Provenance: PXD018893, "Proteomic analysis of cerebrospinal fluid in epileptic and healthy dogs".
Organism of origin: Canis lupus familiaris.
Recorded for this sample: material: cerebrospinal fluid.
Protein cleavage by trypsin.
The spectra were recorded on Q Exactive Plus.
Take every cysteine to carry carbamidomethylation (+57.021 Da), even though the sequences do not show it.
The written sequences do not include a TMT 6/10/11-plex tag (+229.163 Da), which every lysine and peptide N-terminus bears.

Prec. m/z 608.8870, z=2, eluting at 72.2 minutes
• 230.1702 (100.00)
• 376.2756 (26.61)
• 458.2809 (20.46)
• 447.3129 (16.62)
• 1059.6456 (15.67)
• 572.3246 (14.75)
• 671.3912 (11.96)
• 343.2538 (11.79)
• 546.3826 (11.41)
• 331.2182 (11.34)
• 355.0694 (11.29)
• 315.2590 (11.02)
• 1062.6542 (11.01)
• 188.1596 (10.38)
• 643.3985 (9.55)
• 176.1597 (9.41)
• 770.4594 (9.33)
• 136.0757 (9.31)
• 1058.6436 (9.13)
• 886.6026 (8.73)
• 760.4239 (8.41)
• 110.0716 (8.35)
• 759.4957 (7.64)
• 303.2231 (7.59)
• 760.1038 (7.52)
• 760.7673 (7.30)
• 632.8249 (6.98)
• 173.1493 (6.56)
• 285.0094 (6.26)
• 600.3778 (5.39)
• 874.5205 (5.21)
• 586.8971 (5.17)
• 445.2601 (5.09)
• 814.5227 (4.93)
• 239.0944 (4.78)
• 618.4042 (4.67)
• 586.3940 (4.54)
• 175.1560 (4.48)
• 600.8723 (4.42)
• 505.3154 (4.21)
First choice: LDNVVAK (99%)
Chemical formula: C49[13C]8H99N11[15N]2O15
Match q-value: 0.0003
Protein's organism: Canis lupus
Observed mass: 1215.759 Da
Residues the ladder does not order: none
Fragment ions:
tag ion: 230.1702
a1: 315.2590
b1: 343.2538
y1: 376.2756
y2: 447.3129
b2: 458.2809
y3: 546.3826
b3: 572.3246
prec-NH3++: 600.3778
a4: 643.3985
b4: 671.3912
y5: 759.4957
b5: 770.4594
y6: 874.5205